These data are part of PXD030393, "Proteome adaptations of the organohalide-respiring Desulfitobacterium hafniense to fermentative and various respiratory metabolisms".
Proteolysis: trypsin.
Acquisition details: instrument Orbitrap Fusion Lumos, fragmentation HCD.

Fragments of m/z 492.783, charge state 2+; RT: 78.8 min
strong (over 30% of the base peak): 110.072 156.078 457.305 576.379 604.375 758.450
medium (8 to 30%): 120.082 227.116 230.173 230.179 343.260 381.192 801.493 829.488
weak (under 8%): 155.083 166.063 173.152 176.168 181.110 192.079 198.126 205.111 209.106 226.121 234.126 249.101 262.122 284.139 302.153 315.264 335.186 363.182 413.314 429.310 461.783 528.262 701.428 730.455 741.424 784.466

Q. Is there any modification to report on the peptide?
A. Yes, it bears a TMT 6/10/11-plex tag on the N-terminus.

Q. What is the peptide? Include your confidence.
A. (tmt)-INFPGAH, almost certain, 99%

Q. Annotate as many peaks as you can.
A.
y1 156.078
b2 457.305
b3 604.375
immonium H 110.072
b5 758.450
a3 576.379
a6 801.493
y4 381.192
whole tag 230.173
y2 227.116
b1 343.260
b6 829.488
immonium F 120.082
a1 315.264
y2-H2O 209.106
b4 701.428
a5 730.455
a2 429.310
y3 284.139
internal PG 155.083
internal PGA 226.121
b5-NH3 741.424
y4-H2O 363.182
internal NF-CO 234.126
y5 528.262
internal NF 262.122
internal FPG 302.153

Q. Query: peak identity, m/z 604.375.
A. That peak, m/z 604.375, is b3: the first 3 residues (INF), charge 1+.

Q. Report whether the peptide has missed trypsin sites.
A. None present.

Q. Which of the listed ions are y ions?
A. y1, y2, y3, y4 and y5.

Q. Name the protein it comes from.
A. Phosphoribosylamine--glycine ligase (purD, B8FP07), residues 403 to 409.